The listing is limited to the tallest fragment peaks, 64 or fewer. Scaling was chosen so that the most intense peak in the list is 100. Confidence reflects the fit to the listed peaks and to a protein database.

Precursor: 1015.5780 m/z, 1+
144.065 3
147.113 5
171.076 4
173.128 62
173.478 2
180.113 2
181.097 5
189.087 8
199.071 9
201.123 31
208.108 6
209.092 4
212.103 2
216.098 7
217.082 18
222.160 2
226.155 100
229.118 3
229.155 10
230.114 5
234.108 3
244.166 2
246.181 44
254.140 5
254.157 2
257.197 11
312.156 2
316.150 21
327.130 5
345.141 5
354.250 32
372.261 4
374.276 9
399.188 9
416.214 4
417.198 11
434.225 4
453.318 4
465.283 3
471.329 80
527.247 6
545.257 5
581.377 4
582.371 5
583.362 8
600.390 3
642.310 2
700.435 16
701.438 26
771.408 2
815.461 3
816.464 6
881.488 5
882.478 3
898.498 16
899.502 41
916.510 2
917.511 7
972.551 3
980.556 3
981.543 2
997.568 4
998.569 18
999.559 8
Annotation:
- 246.18: y2
- 374.28: y3
- 471.33: y4
- 700.44: y6
- 815.46: y7
- 201.12: b2
- 316.15: b3
- 417.20: b4
- 545.26: b5
- 642.31: b6
- 898.50: b8
- 453.32: y4-H2O
- 399.19: b4-H2O
- 527.25: b5-H2O
- 173.13: a2
- 997.57: prec-H2O
- 189.09: internal-DT-CO
- 199.07: internal-DT-H2O
- 212.10: internal-TQ-H2O
- 217.08: internal-DT
- 226.16: internal-PK
- 229.12: internal-LD
- 230.11: internal-TQ
- 257.20: internal-KK
- 327.13: internal-DTQ-H2O
- 345.14: internal-DTQ
- 354.25: internal-PKK
Shortlist:
1. SLDTQPKKV, 99%
Elemental formula: C44H78N12O15 | Monoisotopic mass: 1014.5710 Da | Error: -0.2 ppm | Bond coverage: 7 of 8 | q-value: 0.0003 | Protein match: Transcription factor E2-alpha (TCF3, P15923) | Measured neutral mass: 1014.571 Da | Stretches of unproven order: S1-L2

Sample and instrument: Species of origin: Homo sapiens. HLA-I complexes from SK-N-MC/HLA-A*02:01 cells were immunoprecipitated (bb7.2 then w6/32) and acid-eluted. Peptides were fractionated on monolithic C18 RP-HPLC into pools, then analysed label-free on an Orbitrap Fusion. Digestion: none; peptides measured without protease treatment. The instrument was Orbitrap Fusion, and the fragmentation method was HCD.